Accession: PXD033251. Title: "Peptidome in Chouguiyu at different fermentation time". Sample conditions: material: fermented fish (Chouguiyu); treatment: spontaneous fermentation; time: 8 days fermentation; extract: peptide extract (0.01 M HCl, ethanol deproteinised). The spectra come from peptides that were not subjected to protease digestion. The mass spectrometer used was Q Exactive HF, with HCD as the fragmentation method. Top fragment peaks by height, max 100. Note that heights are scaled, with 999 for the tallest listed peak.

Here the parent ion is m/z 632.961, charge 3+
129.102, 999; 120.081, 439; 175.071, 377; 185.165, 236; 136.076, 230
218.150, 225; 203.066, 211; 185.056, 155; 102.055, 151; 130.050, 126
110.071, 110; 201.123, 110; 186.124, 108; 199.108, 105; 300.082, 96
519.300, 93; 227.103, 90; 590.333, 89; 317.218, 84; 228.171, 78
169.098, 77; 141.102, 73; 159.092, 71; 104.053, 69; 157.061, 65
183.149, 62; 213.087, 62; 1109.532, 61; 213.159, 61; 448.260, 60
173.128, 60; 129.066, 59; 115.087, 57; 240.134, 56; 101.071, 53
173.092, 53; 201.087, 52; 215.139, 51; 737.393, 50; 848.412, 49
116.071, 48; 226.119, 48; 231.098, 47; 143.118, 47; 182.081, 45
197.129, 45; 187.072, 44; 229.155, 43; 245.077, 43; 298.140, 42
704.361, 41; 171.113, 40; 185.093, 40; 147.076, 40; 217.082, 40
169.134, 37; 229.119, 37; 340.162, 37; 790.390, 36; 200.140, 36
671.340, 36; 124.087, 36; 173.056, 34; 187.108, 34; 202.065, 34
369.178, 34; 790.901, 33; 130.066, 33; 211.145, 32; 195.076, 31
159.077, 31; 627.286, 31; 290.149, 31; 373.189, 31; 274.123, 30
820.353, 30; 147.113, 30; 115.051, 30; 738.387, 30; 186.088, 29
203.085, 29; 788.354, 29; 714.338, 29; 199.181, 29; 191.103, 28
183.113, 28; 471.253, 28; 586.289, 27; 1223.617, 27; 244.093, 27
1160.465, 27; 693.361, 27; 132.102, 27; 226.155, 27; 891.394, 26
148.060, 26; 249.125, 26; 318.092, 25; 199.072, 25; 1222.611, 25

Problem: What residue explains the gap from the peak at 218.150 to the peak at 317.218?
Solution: Between the peaks lies a gap of 99.068, matching valine (V), for which the residue mass is 99.068.

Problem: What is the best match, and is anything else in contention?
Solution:
1) DSDGDGKIGADEFAAMVKA [high]

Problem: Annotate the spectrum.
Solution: 218.150 [y2], 317.218 [y3], 448.260 [y4], 519.300 [y5], 590.333 [y6], 737.393 [y7], 1109.532 [y11], 1222.611 [y12], 704.361 [y14²⁺], 790.390 [y16²⁺], 203.066 [b2], 318.092 [b3], 788.354 [b8], 1160.465 [b12], 200.140 [y2-H2O], 201.123 [y2-NH3], 185.056 [b2-H2O], 300.082 [b3-H2O], 175.071 [a2], 627.286 [precursor-NH3³⁺], 244.093 [internal GAD], 274.123 [internal AAM], 290.149 [internal FAA], 373.189 [internal AAMV], 102.055 [immonium E], 104.053 [immonium M], 120.081 [immonium F], 1223.617 [y12 isotope]

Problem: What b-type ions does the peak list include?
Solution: b2, b3, b8 and b12.